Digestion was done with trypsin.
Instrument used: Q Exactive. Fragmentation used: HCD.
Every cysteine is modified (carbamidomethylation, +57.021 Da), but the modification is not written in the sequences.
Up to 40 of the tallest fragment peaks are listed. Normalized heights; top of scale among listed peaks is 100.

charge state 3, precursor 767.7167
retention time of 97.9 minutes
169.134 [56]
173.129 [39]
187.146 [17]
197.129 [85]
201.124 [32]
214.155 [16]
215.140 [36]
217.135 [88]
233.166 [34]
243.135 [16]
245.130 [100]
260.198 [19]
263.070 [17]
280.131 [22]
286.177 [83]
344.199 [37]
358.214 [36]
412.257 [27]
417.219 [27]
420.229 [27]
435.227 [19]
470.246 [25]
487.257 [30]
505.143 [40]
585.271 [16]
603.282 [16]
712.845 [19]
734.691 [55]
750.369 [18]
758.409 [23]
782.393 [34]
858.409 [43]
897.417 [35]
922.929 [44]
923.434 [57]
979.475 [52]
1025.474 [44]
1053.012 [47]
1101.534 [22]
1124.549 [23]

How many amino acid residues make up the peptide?
Residue count: 19.

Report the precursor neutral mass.
Neutral mass: 2300.128 Da; formula: (m/z − 1.00728) × 3.

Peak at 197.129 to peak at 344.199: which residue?
It works out to 147.070, which fits phenylalanine (F) (residue mass 147.068).

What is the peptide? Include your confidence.
VPFIEYQGDKVQDTNFCIK
Match confidence: 0.99

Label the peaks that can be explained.
169.134  a2
197.129  b2
260.198  y2
344.199  b3
358.214  int(PFI)
420.229  y3
487.257  int(PFIE)
712.845  y12++
734.691  y18+++
782.393  y6
858.409  y14++
897.417  y7
922.929  y15++
923.434  y15++ iso1
979.475  y16++
1025.474  y8
1053.012  y17++
1101.534  y18++
1124.549  y9